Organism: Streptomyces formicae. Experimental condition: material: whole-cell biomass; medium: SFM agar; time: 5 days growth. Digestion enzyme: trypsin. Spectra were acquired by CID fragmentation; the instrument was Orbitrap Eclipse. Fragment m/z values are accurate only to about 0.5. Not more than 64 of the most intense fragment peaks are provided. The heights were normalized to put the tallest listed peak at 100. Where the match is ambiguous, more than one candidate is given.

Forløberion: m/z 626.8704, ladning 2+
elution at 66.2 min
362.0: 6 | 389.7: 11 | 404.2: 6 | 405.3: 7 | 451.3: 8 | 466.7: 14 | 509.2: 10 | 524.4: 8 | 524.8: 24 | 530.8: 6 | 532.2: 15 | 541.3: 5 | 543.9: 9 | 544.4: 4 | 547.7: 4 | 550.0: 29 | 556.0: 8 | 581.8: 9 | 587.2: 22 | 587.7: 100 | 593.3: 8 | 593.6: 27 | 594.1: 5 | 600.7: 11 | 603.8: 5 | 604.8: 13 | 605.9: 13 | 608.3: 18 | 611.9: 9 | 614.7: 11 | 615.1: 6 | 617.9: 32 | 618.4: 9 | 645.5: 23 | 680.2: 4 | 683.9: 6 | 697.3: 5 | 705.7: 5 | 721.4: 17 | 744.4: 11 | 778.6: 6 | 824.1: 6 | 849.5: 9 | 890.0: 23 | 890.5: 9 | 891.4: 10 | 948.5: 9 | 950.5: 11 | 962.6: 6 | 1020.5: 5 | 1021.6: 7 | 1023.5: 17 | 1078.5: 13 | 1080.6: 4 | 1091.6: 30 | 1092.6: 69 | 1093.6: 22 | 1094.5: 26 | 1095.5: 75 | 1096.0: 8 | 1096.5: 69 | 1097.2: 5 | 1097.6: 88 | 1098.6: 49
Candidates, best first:
  (+304.21)-GFVLGATAGR, 70%
  (+304.21)-GFVIGATAGR, 15%
These differ only by I and L, which have the same mass.
Observed mass: 1251.726 Da
Peaks accounted for for the leading candidate:
362.0: 6 <?> | 389.7: 11 <?> | 404.2: 6 <y4> | 405.3: 7 <?> | 451.3: 8 <?> | 466.7: 14 <?> | 509.2: 10 <b2> | 524.4: 8 <?> | 524.8: 24 <?> | 530.8: 6 <?> | 532.2: 15 <y6> | 541.3: 5 <?> | 543.9: 9 <?> | 544.4: 4 <?> | 547.7: 4 <?> | 550.0: 29 <?> | 556.0: 8 <?> | 581.8: 9 <?> | 587.2: 22 <?> | 587.7: 100 <?> | 593.3: 8 <?> | 593.6: 27 <?> | 594.1: 5 <?> | 600.7: 11 <?> | 603.8: 5 <?> | 604.8: 13 <?> | 605.9: 13 <?> | 608.3: 18 <b3> | 611.9: 9 <?> | 614.7: 11 <?> | 615.1: 6 <?> | 617.9: 32 <precursor-H2O²⁺> | 618.4: 9 <?> | 645.5: 23 <y7> | 680.2: 4 <?> | 683.9: 6 <?> | 697.3: 5 <?> | 705.7: 5 <?> | 721.4: 17 <b4> | 744.4: 11 <y8> | 778.6: 6 <b5> | 824.1: 6 <?> | 849.5: 9 <b6> | 890.0: 23 <?> | 890.5: 9 <?> | 891.4: 10 <y9> | 948.5: 9 <?> | 950.5: 11 <b7> | 962.6: 6 <?> | 1020.5: 5 <?> | 1021.6: 7 <b8> | 1023.5: 17 <?> | 1078.5: 13 <b9> | 1080.6: 4 <?> | 1091.6: 30 <?> | 1092.6: 69 <?> | 1093.6: 22 <?> | 1094.5: 26 <?> | 1095.5: 75 <?> | 1096.0: 8 <?> | 1096.5: 69 <?> | 1097.2: 5 <?> | 1097.6: 88 <?> | 1098.6: 49 <?>